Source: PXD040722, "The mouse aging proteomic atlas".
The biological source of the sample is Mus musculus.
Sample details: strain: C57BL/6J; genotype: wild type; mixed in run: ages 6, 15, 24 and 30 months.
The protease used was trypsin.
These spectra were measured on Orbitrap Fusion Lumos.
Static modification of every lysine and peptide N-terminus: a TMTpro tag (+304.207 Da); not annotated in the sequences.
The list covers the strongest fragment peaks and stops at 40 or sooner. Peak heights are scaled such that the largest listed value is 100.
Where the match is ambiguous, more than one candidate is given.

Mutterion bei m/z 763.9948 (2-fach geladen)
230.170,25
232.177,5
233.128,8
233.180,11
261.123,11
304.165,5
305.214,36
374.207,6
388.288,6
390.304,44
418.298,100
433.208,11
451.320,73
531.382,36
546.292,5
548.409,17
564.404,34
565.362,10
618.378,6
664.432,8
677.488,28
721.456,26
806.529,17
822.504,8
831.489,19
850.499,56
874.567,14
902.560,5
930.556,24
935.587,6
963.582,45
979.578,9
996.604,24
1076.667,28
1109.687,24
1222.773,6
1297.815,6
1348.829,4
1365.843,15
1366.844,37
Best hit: LIW(kyn)EILK (0.70) or IIW(kyn)ELIK (0.20)
I/L variants: identical fragment masses.
Neutral mass: 1525.975 Da
Peak assignments, taking the likeliest candidate: y1 (451.320); y2 (564.404); y3 (677.488); y4 (806.529); y5 (996.604); y6 (1109.687); b1 (418.298); b2 (531.382); b3 (721.456); b4 (850.499); b5 (963.582); b6 (1076.667); y5-NH3 (979.578); a1 (390.304); a4 (822.504); a5 (935.587); int IW(kyn) (304.165); int IW(kyn)E (433.208); int IW(kyn)EI (546.292); intact tag (305.214)